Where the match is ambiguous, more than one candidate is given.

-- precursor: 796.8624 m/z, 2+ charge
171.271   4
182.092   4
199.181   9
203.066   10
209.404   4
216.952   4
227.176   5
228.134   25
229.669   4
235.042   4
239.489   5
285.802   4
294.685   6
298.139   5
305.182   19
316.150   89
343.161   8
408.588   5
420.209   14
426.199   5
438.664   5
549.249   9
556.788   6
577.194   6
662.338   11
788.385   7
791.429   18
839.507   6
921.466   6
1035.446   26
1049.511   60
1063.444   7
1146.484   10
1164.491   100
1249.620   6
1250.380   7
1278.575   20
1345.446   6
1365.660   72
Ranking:
1. SDLIEDEELEDTGK | 0.99
PTMs: none
Chemical formula: C65H105N15O31
Mass error: +0.1 ppm
Explained intensity: 50%
Bonds covered: 8 of 13
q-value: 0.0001
Species: Mus musculus
Measured neutral mass: 1591.710 Da
Residues the ladder does not order: S1-D2, D6-E8, T12-K14
Marked peaks: 1164.491 [y10], 316.150 [b3], 1035.446 [y9], 305.182 [y3], 420.209 [y4], 662.338 [y6], 1146.484 [y10-H2O], 203.066 [b2], 199.181 [internal LI-CO], 549.249 [y5], 298.139 [b3-H2O], 227.176 [internal LI]

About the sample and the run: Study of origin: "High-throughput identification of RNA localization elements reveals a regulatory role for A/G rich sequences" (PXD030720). Sample organism: Mus musculus. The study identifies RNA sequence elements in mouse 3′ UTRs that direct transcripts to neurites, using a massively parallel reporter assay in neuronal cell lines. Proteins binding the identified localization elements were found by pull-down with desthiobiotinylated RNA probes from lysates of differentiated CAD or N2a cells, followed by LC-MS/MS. Sample details: material: RNA pull-down eluate from differentiated neuronal cell lysate; extract: desthiobiotinylated RNA affinity purification. Digestion was done with trypsin. Instrument of acquisition: Q Exactive HF. These are deconvoluted peaks, so an ion of higher charge, the precursor included, can appear at its 1+ m/z.